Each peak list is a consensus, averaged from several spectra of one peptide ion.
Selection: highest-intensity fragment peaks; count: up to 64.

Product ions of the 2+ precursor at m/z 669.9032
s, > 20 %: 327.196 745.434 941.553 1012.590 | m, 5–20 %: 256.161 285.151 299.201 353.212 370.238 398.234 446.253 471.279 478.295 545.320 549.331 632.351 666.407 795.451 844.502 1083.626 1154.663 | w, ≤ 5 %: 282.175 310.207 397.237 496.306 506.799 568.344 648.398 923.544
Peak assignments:
m/z 256.16: b(3)
m/z 299.20: a(4)
m/z 310.21: internal PVI
m/z 327.20: b(4)
m/z 370.24: a(5)
m/z 397.24: internal PVIS
m/z 398.23: b(5)
m/z 446.25: y(4)
m/z 471.28: y(9)(2+)
m/z 496.31: internal PVISV
m/z 506.80: y(10)(2+)
m/z 545.32: y(5)
m/z 632.35: y(6)
m/z 745.43: y(7)
m/z 844.50: y(8)
m/z 923.54: y(9)-H2O
m/z 941.55: y(9)
m/z 1012.59: y(10)
m/z 1083.63: y(11)
m/z 1154.66: y(12)
Best candidate: ALAAAPVISVAVEK
Estimated confidence: very high
Calculated monoisotopic mass: 1337.7919 Da
Explained intensity: 86%
Order taken from the database: A1-L2, A11-K14

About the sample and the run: This sample is of Zea mays origin. Fragment ions were generated by CID.